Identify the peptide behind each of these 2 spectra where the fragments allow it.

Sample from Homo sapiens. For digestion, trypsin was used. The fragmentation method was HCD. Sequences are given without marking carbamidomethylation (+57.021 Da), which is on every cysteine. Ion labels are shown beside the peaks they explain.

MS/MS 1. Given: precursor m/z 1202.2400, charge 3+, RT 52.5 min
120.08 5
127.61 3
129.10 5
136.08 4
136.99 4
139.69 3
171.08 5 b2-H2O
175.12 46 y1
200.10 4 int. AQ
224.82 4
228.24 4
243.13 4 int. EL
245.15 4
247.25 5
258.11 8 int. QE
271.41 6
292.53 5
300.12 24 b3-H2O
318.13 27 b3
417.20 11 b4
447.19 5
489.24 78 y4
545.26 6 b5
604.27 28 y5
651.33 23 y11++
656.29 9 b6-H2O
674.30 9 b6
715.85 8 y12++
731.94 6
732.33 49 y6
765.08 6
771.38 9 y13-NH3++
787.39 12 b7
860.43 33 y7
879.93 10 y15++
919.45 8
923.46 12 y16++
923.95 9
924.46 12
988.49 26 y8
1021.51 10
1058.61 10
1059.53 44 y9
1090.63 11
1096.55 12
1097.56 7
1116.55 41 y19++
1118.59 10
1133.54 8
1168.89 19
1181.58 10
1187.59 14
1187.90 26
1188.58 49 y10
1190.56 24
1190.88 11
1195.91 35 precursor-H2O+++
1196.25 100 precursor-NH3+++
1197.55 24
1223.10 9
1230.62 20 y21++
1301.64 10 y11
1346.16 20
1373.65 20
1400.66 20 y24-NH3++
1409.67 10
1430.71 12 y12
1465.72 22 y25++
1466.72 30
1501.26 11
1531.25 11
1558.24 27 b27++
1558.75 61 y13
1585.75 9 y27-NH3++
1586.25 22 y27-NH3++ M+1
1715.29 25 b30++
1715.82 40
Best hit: TSEVQELQNDLDRETSSLQELEAQKQDAQDR at M+1, probability 80%
Neutral mass: 3603.698 Da (M+1 peak)

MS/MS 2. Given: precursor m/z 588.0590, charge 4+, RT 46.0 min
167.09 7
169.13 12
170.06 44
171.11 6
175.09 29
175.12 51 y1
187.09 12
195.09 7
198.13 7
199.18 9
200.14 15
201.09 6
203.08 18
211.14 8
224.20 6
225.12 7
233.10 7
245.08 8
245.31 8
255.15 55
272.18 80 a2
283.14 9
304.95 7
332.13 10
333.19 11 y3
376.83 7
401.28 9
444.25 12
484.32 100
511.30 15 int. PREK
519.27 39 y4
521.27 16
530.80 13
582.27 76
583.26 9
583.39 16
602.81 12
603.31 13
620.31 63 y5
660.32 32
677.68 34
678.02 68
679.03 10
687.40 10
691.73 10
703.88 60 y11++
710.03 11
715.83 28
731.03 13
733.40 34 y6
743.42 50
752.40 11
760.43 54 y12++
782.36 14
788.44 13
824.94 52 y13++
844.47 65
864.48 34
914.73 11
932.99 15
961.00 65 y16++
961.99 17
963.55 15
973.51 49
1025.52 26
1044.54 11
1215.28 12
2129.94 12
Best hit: WLQGSQELPREKYLTWASR at M+1, probability 85%
Explained intensity: 31%
Bond coverage: 9 of 18
Neutral mass: 2348.207 Da (M+1 peak)